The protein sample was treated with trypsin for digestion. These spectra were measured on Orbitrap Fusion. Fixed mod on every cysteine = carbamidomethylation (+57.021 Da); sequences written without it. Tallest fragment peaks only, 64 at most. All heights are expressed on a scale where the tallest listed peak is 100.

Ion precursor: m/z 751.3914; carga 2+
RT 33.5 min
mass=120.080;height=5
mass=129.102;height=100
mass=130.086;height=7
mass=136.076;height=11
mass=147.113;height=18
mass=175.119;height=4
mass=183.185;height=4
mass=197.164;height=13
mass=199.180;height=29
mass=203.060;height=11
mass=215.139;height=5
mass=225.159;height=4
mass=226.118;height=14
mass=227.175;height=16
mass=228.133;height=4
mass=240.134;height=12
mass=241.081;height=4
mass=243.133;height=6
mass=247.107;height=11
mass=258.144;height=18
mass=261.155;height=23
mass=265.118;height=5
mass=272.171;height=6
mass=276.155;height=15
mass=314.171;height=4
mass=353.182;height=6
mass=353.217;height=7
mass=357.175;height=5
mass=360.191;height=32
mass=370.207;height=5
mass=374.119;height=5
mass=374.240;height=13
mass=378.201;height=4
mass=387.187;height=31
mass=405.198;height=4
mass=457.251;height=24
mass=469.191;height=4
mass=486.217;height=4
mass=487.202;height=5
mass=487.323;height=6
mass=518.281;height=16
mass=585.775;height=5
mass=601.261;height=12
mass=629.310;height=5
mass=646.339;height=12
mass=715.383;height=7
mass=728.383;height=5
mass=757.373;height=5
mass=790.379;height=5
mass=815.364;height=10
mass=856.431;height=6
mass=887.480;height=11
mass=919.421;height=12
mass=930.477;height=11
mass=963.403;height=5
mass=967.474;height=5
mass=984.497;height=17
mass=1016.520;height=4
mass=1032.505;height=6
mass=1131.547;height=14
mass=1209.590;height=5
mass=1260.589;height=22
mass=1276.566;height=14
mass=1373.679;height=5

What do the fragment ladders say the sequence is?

For precursor m/z 751.3914 and charge 2+: neutral mass 1500.768 Da.

y ions: C-terminus first, starting mass water plus a proton (19.018):
y1 147.113: +128.095 = K
y2 276.155: +129.042 = E
y3 405.198: +129.043 = E
y4 518.281: +113.083 = L/I
y5 646.339: +128.058 = Q
y7 887.480: +241.141 = tentatively L/I + Q, order unknown
y8 1016.520: +129.040 = E
y9 1131.547: +115.027 = D
y10 1260.589: +129.042 = E
y11 1373.679: +113.090 = L/I
From the end of the y ladder to the whole peptide (MH+): 128.10 = K

Series: b; read from: N-terminus; start: a proton (1.007):
b? 728.383: +727.376 = a gap, not read here
b? 856.431: +128.048 = Q
b? 984.497: +128.066 = Q

b 728.383 plus y 887.480 differs from the neutral mass plus two protons by 113.08 = L/I

For the matched peptide, KLEDELQQIEEK, the calculated mass is 1500.767 Da. Caveat: nothing in these steps tells L from I.

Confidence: 99%
Fragment assignments: 129.102 -> y1-H2O, 387.187 -> y3-H2O, 1260.589 -> y10, 258.144 -> y2-H2O, 147.113 -> y1, 984.497 -> b8, 518.281 -> y4, 276.155 -> y2, 1131.547 -> y9, 646.339 -> y5, 887.480 -> y7, 130.086 -> y1-NH3, 353.217 -> b3-H2O, 856.431 -> b7, 374.119 -> internal EDE, 757.373 -> y6-NH3, 728.383 -> b6, 629.310 -> y5-NH3, 967.474 -> b8-NH3, 487.202 -> internal LEDE, 1209.590 -> b10-NH3, 370.207 -> internal LQQ, 1373.679 -> y11, 486.217 -> internal DELQ, 225.159 -> b2-NH3, 405.198 -> y3, 1016.520 -> y8